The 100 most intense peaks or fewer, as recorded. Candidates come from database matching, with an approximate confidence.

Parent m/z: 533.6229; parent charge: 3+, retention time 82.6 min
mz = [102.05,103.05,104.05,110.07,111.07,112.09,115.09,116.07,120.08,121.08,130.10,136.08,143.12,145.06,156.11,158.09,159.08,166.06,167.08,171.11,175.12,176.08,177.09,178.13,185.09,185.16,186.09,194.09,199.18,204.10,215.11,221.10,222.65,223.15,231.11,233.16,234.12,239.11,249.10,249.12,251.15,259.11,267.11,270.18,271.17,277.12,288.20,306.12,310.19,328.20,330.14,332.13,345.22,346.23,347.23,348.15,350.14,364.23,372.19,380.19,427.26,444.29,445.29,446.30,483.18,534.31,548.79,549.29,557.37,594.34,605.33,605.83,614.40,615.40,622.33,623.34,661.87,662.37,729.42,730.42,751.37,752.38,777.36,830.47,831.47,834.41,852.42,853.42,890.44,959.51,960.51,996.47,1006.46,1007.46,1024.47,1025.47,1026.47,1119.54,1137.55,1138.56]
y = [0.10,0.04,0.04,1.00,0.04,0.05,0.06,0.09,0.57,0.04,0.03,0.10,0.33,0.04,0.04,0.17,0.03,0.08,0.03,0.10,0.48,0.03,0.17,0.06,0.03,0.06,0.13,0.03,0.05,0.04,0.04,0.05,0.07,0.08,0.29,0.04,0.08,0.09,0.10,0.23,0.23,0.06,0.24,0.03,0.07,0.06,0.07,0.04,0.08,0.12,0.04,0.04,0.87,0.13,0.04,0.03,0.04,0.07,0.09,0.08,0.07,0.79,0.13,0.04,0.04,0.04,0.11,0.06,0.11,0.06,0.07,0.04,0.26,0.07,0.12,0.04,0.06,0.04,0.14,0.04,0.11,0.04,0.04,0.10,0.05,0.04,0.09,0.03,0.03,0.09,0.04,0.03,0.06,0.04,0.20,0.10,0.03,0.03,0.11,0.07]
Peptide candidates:
#1 EFLLHETN[Deamidated]GLVGIR, 99%
Theoretical neutral mass: 1597.8464 Da; Mass error: +0.3 ppm; Matched intensity: 79%; Cleavages seen: 12 of 13; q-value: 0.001; Precursor neutral mass: 1597.847 Da
Identified fragments:
m/z 175.12: y1
m/z 288.20: y2
m/z 345.22: y3
m/z 444.29: y4
m/z 222.65: y4²⁺
m/z 557.37: y5
m/z 614.40: y6
m/z 729.42: y7
m/z 830.47: y8
m/z 959.51: y9
m/z 548.79: y10²⁺
m/z 605.33: y11²⁺
m/z 661.87: y12²⁺
m/z 277.12: b2
m/z 158.09: y1-NH3
m/z 271.17: y2-NH3
m/z 328.20: y3-NH3
m/z 427.26: y4-NH3
m/z 259.11: b2-H2O
m/z 372.19: b3-H2O
m/z 622.33: b5-H2O
m/z 751.37: b6-H2O
m/z 852.42: b7-H2O
m/z 1024.47: b9-H2O
m/z 1137.55: b10-H2O
m/z 102.05: a1
m/z 249.12: a2
m/z 143.12: internal-GL-CO
m/z 171.11: internal-GL
m/z 223.15: internal-LH-CO
m/z 239.11: internal-HE-CO
m/z 249.10: internal-HE-H2O
m/z 251.15: internal-LH
m/z 267.11: internal-HE
m/z 270.18: internal-GLV
m/z 364.23: internal-LLH
m/z 380.19: internal-LHE
m/z 483.18: internal-HETN[Deamidated]
m/z 110.07: imm(H)
m/z 112.09: imm(R-NH3)
m/z 120.08: imm(F)
m/z 111.07: imm(H) iso1
m/z 121.08: imm(F) iso1
m/z 346.23: y3 iso1
m/z 347.23: y3 iso2
m/z 445.29: y4 iso1
m/z 446.30: y4 iso2
m/z 549.29: y10²⁺ iso1
m/z 605.83: y11²⁺ iso1
m/z 615.40: y6 iso1
m/z 623.34: b5-H2O iso1
m/z 662.37: y12²⁺ iso1
m/z 730.42: y7 iso1
m/z 752.38: b6-H2O iso1
m/z 831.47: y8 iso1
m/z 853.42: b7-H2O iso1
m/z 960.51: y9 iso1
m/z 1025.47: b9-H2O iso1
m/z 1026.47: b9-H2O iso2
m/z 1138.56: b10-H2O iso1

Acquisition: The sample was prepared from Brugia malayi. Conditions of this sample: material: microfilariae; time: microfilariae; treatment: PNGase F deglycosylation in 18O water; extract: total tryptic peptides (no enrichment). For digestion, trypsin was used. Fragmentation was carried out by HCD, with Q Exactive as the instrument.